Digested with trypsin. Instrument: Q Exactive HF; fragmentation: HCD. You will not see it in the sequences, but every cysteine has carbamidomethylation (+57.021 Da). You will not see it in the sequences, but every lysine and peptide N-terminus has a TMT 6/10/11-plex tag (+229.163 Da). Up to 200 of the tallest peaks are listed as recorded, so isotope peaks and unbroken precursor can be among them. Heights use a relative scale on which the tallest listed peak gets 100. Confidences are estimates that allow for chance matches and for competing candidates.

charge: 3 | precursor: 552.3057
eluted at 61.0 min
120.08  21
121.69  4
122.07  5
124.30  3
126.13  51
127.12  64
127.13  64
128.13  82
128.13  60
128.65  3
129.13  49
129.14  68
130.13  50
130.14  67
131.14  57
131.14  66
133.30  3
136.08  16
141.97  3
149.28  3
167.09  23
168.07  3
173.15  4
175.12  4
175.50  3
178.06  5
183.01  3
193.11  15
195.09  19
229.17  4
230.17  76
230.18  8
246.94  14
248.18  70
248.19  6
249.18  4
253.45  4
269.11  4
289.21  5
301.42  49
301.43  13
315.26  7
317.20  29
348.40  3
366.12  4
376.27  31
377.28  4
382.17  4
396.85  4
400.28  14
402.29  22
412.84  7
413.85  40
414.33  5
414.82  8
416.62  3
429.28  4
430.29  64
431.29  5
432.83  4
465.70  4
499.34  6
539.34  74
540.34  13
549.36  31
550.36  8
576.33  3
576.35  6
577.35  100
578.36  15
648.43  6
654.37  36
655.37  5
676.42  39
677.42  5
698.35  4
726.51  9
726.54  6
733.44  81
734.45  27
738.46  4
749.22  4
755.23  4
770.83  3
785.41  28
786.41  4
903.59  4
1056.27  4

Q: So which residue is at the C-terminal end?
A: Lysine [K].

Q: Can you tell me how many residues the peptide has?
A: It contains 10 residues.

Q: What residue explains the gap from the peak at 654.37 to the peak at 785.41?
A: Gap: 131.04 | Match: methionine (M) | Residue mass: 131.04

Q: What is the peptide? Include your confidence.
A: SLFVGHMDYK
Chance of being right: 99%

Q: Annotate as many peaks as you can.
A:
577.35 b3+
128.13 reporter ion
733.44 b5+
230.17 intact tag
539.34 y2+
129.14 reporter ion
130.14 reporter ion
131.14 reporter ion
127.12 reporter ion
430.29 b2+
127.13 reporter ion
128.13 reporter ion
131.14 reporter ion
126.13 reporter ion
130.13 reporter ion
129.13 reporter ion
676.42 b4+
654.37 y3+
376.27 y1+
549.36 a3+
317.20 b1+
785.41 y4+
734.45 b5+ isotope
167.09 internal GH-CO
402.29 a2+
120.08 immonium F
195.09 internal GH
136.08 immonium Y
578.36 b3+ isotope
540.34 y2+ isotope
550.36 a3+ isotope
648.43 a4+
677.42 b4+ isotope
431.29 b2+ isotope
655.37 y3+ isotope
289.21 a1+
269.11 internal HM
377.28 y1+ isotope
786.41 y4+ isotope

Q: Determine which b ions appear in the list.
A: b1, b2, b3, b4 and b5.